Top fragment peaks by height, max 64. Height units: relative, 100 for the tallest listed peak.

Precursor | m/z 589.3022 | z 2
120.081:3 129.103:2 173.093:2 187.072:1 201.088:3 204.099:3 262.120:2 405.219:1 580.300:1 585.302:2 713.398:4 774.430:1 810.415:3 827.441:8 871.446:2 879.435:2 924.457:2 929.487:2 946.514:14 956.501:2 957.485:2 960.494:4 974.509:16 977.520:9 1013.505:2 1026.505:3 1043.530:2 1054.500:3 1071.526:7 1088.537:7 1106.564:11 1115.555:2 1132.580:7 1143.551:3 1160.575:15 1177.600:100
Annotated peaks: 204.099 (y(2)), 977.520 (y(8)), 1106.564 (y(9)), 201.088 (b(2)), 585.302 (b(5)), 713.398 (b(6)), 827.441 (b(7)), 974.509 (b(8)), 187.072 (y(2)-NH3), 960.494 (y(8)-NH3), 810.415 (b(7)-NH3), 405.219 (b(7)-H2O++), 956.501 (b(8)-H2O), 957.485 (b(8)-NH3), 1071.526 (b(9)-NH3), 173.093 (a(2)), 946.514 (a(8)), 580.300 (parent-H2O++), 1177.600 (parent), 120.081 (imm. F)
Possible identities: {"AEIRDKNFNA": "high, 99%"}
Mods: none | Chemical formula: C50H80N16O17 | Precursor mass error: +0.9 ppm | Explained intensity: 78% | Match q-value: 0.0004 | Protein match: Vacuolar protein sorting-associated protein 33A (VPS33A, Q96AX1) | Taxon: Homo sapiens | Observed mass: 1176.590 Da | Residues whose order the peaks leave open: I3-D5, N9-A10

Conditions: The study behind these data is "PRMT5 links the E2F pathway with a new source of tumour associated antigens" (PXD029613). The specimen is from Homo sapiens. Recorded for this sample: strain: HCT116; material: colon cancer cells. The experiment did not involve protease digestion of the sample. Instrument of acquisition: Orbitrap Fusion Lumos.